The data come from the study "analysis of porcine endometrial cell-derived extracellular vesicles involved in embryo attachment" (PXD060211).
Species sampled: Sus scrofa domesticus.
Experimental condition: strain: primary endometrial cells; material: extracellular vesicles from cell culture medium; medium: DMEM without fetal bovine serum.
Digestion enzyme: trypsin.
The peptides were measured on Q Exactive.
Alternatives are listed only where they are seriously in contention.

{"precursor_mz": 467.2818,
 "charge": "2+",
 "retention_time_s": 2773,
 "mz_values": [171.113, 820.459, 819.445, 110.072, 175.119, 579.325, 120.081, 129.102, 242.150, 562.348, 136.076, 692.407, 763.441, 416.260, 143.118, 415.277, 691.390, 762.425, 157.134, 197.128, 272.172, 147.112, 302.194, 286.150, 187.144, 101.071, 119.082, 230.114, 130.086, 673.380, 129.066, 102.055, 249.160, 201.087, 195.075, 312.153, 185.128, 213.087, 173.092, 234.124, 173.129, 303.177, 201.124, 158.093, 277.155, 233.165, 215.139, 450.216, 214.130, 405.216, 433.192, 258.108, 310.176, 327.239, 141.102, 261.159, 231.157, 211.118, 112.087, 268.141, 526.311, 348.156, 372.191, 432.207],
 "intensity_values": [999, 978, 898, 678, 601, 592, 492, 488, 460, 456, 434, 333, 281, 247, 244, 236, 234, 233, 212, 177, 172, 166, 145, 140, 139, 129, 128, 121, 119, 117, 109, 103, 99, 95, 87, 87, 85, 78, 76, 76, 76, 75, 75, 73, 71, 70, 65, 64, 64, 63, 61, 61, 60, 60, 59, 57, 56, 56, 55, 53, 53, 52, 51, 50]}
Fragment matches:
175.119 y1
303.177 y2
416.260 y3
579.325 y4
692.407 y5
763.441 y6
820.459 y7
171.113 b2
242.150 b3
158.093 y1-NH3
286.150 y2-NH3
143.118 a2
129.066 int. GA
157.134 int. AL-CO
185.128 int. AL
249.160 int. LY-CO
277.155 int. LY
101.071 imm. Q
112.087 imm. R-NH3
136.076 imm. Y
Likeliest peptide: LGALYIQR (confident)
PTMs: none; Molecular formula: C43H72N12O11; Calculated monoisotopic mass: 932.5444 Da; Mass error: +5.0 ppm; Cleavages seen: 7 of 7; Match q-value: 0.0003